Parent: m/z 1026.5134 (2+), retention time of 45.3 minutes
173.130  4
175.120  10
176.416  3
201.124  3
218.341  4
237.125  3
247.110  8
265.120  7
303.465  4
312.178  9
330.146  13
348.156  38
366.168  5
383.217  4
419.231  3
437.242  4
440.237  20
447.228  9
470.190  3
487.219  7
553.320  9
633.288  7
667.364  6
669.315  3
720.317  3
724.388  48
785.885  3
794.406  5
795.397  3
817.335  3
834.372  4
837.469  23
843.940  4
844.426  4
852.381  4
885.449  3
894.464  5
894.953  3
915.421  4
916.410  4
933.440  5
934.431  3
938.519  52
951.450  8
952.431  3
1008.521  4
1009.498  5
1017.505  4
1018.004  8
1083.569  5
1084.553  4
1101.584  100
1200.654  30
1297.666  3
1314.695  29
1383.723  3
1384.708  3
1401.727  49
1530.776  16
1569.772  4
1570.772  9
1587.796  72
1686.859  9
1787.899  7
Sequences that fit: {"YTTVGESNVYTLGNIGAHR": "firm"}
Formula: C89H138N26O30
Monoisotopic mass: 2051.0072 Da
Precursor error: +2.5 ppm
Bonds covered: 17 of 18
Protein: GH15213p (Dmel\CG12065, Q8MRM6)
Precursor neutral mass: 2051.012 Da
Peak labels: y1 (175.12), y2 (312.18), y3 (383.22), y4 (440.24), y5 (553.32), y6 (667.36), y7 (724.39), y8 (837.47), y9 (938.52), y10 (1101.58), y11 (1200.65), y12 (1314.70), y13 (1401.73), y14 (1530.78), y15 (1587.80), y15(2+) (794.41), y16 (1686.86), y16(2+) (843.94), y17 (1787.90), y17(2+) (894.46), b2 (265.12), b3 (366.17), b8 (852.38), b9 (951.45), y10-H2O (1083.57), y10-NH3 (1084.55), y12-NH3 (1297.67), y13-H2O (1383.72), y13-NH3 (1384.71), y15-H2O (1569.77), y15-NH3 (1570.77), y15-NH3(2+) (785.89), y17-H2O(2+) (885.45), b2-H2O (247.11), b3-H2O (348.16), b4-H2O (447.23), b6-H2O (633.29), b7-H2O (720.32), b8-H2O (834.37), b9-H2O (933.44), b9-NH3 (934.43), a2 (237.13), parent-H2O(2+) (1017.51), parent-NH3(2+) (1018.00), internal TV-CO (173.13), internal TV (201.12)

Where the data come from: The origin of the sample is Drosophila melanogaster. Experimental condition: material: cultured cells; medium: Schneider's Drosophila medium; time: 48 h. Proteolysis was carried out with trypsin. Fragmentation by HCD; spectra measured on Q Exactive HF.